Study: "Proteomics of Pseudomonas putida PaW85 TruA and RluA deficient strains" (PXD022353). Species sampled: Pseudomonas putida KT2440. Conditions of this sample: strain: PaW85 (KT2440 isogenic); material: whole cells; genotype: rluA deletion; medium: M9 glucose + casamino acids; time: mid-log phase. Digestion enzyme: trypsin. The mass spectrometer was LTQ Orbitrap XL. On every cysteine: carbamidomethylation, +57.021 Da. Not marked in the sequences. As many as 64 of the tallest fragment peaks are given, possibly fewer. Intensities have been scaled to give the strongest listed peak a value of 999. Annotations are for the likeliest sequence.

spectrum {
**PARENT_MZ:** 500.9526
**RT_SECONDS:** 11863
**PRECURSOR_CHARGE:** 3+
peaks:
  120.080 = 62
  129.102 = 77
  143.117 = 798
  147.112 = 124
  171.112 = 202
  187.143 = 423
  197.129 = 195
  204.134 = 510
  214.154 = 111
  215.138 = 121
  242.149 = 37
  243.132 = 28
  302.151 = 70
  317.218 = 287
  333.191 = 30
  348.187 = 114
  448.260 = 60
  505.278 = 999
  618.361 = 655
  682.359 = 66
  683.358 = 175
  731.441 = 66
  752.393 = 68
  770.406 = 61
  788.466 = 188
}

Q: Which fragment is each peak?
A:
129.102 → y1-H2O
143.117 → int. GL-CO
147.112 → y1
171.112 → int. GL
204.134 → y2
214.154 → a2
215.138 → int. LE-CO
242.149 → b2
243.132 → int. LE
302.151 → int. LGM
317.218 → y3
448.260 → y4
505.278 → y5
618.361 → y6
731.441 → y7
752.393 → b7-H2O
770.406 → b7
788.466 → y8

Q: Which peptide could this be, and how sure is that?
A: QILEQTGLLGMIGK
Assignment confidence: 0.99

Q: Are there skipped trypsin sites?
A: No, none.

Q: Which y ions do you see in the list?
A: y1, y2, y3, y4, y5, y6, y7 and y8.